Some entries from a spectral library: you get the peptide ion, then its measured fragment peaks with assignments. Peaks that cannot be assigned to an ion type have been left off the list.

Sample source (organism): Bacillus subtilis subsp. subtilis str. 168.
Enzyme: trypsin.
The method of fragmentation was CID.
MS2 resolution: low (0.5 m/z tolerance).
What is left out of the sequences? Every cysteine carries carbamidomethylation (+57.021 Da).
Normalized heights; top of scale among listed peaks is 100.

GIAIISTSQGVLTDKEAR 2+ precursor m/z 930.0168
355.2 = 12 b4 / 468.3 = 8 b5 / 503.3 = 27 y4 / 618.4 = 13 y5 / 653.2 = 11 y12(2+) / 696.3 = 21 y13(2+)
719.4 = 46 y6 / 752.9 = 16 y14(2+) / 809.6 = 26 y15(2+) / 832.5 = 67 y7 / 833.6 = 25 y7+i / 845.0 = 22 y16(2+)
988.5 = 72 y9 / 989.6 = 26 y9+i / 1027.7 = 16 b11 / 1116.6 = 43 y10 / 1117.6 = 8 y10+i / 1203.8 = 71 y11
1204.7 = 23 y11+i / 1304.8 = 38 y12 / 1305.8 = 14 y12+i / 1338.7 = 9 b14-H2O / 1356.8 = 10 b14 / 1391.8 = 100 y13
1392.9 = 35 y13+i / 1504.8 = 40 y14 / 1506.0 = 25 y14+i / 1614.0 = 14 b16
Assignment confidence: near certain, 99%

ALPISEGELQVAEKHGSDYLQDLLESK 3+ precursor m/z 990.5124
753.2 = 2 y13(2+) / 929.5 = 100 y25(3+) / 1087.5 = 3 y19(2+) / 1180.4 = 6 y21(2+) / 1245.0 = 3 y22(2+) / 1288.5 = 13 y23(2+)
1345.1 = 2 y24(2+) / 1369.0 = 3 b25(2+) / 1393.6 = 9 y25(2+)
Assignment confidence: near certain, 99%